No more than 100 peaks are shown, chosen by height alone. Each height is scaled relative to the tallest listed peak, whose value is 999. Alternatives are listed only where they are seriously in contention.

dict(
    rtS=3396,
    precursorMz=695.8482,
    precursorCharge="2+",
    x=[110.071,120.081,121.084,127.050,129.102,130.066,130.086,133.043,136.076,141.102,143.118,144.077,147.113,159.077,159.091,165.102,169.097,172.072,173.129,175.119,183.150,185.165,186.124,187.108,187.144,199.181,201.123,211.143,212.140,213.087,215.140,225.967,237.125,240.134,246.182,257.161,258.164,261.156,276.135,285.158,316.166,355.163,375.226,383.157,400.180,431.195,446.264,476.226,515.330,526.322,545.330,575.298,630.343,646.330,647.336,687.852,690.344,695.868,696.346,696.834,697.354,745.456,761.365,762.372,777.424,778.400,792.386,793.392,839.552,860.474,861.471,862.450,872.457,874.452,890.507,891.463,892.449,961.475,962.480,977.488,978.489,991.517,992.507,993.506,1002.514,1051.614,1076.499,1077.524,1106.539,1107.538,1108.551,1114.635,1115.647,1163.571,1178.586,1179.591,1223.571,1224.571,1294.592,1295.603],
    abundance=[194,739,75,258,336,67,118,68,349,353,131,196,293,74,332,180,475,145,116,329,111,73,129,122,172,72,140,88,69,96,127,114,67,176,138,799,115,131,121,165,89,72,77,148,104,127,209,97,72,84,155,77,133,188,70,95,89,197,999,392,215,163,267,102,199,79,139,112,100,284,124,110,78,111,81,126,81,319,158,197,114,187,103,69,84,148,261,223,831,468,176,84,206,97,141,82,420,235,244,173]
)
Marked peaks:
y1 +K: 147.11
y2 +V: 246.18
y3 +E: 375.23
y4 +A: 446.26
y5 +V: 545.33
y7 +SI: 745.46
y8 +D: 860.47
y9 +M: 991.52
y10 +D: 1106.54
b1 +(+57.02)-N: 172.07
b2 +L: 285.16
b3 +D: 400.18
y1-H2O: 129.10
y1-NH3: 130.09
b3-NH3: 383.16
a1: 144.08
a2: 257.16
a2 iso1: 258.16
y8 iso1: 861.47
y10 iso1: 1107.54
y10 iso2: 1108.55
Best hit: (+57.02)-NLDMDSIVAEVK
Estimated probability: 80%
Runners-up: none close

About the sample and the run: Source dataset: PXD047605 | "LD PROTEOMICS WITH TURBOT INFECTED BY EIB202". organism=Scophthalmus maximus. Experimental condition: material: liver lipid droplets; time: 48 hours post-injection; treatment: PBS injection (control). The peptides result from digestion with trypsin. Precursors were fragmented using HCD; instrument: Q Exactive HF.